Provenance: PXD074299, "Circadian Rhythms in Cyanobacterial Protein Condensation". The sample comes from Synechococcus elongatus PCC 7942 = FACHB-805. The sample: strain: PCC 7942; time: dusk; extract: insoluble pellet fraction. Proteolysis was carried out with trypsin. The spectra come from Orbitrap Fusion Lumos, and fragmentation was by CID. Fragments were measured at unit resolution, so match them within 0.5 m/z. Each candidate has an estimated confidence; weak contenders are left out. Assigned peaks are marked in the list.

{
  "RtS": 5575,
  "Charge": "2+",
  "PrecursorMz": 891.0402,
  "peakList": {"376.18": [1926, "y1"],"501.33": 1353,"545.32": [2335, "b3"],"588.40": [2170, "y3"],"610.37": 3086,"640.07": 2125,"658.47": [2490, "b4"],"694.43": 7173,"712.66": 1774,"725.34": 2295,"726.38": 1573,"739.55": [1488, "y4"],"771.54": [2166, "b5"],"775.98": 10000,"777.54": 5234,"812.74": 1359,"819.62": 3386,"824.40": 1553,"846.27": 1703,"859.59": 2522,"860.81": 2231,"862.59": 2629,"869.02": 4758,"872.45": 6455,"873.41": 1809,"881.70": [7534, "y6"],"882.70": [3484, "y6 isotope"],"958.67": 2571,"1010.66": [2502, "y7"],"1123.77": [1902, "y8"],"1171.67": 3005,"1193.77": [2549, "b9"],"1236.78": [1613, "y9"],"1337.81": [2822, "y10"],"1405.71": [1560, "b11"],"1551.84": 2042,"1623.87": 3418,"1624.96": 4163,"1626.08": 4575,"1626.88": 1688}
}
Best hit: (+229.16)-TLTLLEAAELVK(+229.16), carrying a sodium ion in place of a proton (+21.982 Da) at an undetermined site
Est. probability: 0.90
Organism: Synechococcus elongatus
Measured neutral mass: 1780.066 Da